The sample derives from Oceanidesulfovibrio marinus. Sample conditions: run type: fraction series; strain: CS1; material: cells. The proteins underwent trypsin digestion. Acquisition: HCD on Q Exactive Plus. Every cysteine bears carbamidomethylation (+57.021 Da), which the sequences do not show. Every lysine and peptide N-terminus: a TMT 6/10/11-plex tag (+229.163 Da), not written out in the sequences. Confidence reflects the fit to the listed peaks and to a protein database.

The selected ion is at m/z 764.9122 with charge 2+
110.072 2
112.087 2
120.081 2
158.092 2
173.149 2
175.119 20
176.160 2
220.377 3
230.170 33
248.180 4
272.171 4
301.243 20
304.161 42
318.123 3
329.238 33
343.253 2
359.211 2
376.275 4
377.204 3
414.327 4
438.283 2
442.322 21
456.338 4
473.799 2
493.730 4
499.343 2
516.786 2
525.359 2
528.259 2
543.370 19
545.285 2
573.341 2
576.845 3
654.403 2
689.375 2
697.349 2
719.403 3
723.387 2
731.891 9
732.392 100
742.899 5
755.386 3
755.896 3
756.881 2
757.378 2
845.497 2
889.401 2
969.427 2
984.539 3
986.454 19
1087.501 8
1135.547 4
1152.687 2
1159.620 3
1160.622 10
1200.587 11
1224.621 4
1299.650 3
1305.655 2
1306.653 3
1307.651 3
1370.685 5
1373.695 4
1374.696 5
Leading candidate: VITPPCSPLCR
P(correct): 99%
Alternative assignments: none
Mods: only the fixed ones; Theoretical neutral mass: 1527.8104 Da; Protein: HD family phosphohydrolase (DQK91_17935, A0A6P1ZDN7); Observed mass: 1527.810 Da; Residues whose order the peaks leave open: P5-S7, P8-C10
Assigned peaks: immonium R-NH3 (112.087) | y1-NH3 (158.092) | y1 (175.119) | cleaved tag (230.170) | a1 (301.243) | y2-NH3 (318.123) | b1 (329.238) | a2 (414.327) | b2 (442.322) | y8(2+) (493.730) | b3-H2O (525.359) | y4-NH3 (528.259) | b3 (543.370) | y4 (545.285) | y7 (889.401) | y8-NH3 (969.427) | b7 (984.539) | y8 (986.454) | y9 (1087.501) | y10 (1200.587)